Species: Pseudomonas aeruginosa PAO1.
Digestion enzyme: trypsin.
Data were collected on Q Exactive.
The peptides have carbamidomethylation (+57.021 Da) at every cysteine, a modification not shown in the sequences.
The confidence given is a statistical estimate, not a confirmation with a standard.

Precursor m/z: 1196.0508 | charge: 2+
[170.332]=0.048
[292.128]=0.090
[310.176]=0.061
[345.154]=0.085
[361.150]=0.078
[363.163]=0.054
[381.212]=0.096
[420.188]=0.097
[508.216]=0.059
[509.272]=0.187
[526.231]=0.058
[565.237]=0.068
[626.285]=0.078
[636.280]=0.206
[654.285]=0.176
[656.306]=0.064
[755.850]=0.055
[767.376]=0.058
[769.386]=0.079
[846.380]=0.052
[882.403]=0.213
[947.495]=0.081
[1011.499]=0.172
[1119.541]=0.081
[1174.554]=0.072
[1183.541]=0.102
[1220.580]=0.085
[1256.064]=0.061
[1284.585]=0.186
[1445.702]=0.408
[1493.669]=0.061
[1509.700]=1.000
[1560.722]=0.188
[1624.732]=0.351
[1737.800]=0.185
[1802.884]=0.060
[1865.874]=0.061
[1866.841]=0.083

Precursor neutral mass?
Evaluating 2 × (m/z − 1.00728) gives 2390.087 Da.

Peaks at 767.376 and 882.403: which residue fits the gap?
The step is 115.027; aspartate (D) has residue mass 115.027 and matches it.

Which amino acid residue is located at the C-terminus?
That is lysine (K).

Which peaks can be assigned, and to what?
y2 +YK 310.176, y3 +A 381.212, y5 +GA 509.272, y6 +M[Oxidation] 656.306, y7 +L 769.386, y10 +GGQ 1011.499, y12 +GD 1183.541, y13 +T 1284.585, y15 +PQ 1509.700, y16 +D 1624.732, y17 +I 1737.800, y19 +GA 1865.874, b3 +YAG 292.128, b5 +SF 526.231, b7 +GA 654.285, b8 +I 767.376, b9 +D 882.403, y10-CH4SO 947.495, y12-CH4SO 1119.541, y15-CH4SO 1445.702, y16-CH4SO 1560.722, b4-H2O 361.150, b5-H2O 508.216, b6-H2O 565.237, b7-H2O 636.280

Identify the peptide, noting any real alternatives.
YAGSFGAIDPQTGDGGQLM[Oxidation]GAAYK
P(correct): 99%
Lower-ranked matches: none in contention

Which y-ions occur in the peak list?
y2, y3, y5, y6, y7, y10, y12, y13, y15, y16, y17 and y19.

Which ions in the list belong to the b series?
b3, b5, b7, b8 and b9.

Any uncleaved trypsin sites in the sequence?
Missed cleavages: none.